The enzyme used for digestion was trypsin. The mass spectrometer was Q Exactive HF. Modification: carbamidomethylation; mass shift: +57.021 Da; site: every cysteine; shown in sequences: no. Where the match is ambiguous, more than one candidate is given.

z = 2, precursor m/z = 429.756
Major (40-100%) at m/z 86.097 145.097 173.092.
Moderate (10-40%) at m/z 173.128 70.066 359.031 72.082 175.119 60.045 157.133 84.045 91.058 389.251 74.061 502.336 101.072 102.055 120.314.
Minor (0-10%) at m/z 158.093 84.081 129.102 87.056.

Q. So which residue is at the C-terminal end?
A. It is arginine (R).

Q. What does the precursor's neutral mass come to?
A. Result 857.497 Da; calc: (m/z − 1.00728) × 2.

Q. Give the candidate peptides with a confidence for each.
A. TASPILTR
Probability correct: 0.98

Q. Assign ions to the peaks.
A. 60.045 -> S immonium; 70.066 -> P immonium; 74.061 -> a(1); 86.097 -> L/I immonium; 145.097 -> a(2); 158.093 -> y(1)-NH3; 173.092 -> b(2); 175.119 -> y(1); 389.251 -> y(3); 502.336 -> y(4)

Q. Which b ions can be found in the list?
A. b2.

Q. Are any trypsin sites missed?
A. Count: 0.

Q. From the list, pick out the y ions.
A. y1, y3 and y4.

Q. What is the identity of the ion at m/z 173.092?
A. The identity of the m/z 173.092 peak is b(2): the first 2 residues (TA), charge 1+.